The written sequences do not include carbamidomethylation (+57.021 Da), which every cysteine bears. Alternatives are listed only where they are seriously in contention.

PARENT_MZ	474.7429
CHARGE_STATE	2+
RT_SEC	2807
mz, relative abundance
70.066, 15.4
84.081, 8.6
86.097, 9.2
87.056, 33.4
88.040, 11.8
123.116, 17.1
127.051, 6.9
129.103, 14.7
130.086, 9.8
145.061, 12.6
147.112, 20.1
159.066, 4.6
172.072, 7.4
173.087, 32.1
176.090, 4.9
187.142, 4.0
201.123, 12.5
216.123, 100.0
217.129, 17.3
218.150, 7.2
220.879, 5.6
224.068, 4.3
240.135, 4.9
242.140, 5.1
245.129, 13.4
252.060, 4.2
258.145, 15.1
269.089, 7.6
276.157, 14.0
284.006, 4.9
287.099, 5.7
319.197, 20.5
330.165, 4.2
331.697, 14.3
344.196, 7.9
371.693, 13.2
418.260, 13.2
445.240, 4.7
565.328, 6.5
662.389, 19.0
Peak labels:
147.112 → y1+ +K
218.150 → y2+ +A
319.197 → y3+ +T
418.260 → y4+ +V
565.328 → y5+ +F
662.389 → y6+ +P
331.697 → y6++
287.099 → b3+ +DGN
129.103 → y1-H2O+
130.086 → y1-NH3+
201.123 → y2-NH3+
269.089 → b3-H2O+
88.040 → a1+
145.061 → a2+
344.196 → int(PFV)
70.066 → imm P
84.081 → imm K-NH3
87.056 → imm N
Possible sequences:
  DGNPFVTAK	confident, 99%
Molecular formula: C42H65N11O14 | Calculated mass: 947.4712 Da | Error: +0.0 ppm | Bonds covered: 6 of 8 | Species: Streptococcus pneumoniae

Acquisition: Species listed for the study: Streptococcus pneumoniae TIGR4 and Streptococcus pneumoniae D39. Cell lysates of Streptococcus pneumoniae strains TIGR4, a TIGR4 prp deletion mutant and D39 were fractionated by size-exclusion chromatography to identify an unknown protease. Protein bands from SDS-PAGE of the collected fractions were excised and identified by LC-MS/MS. Digestion: trypsin. Spectrometer: Q Exactive HF.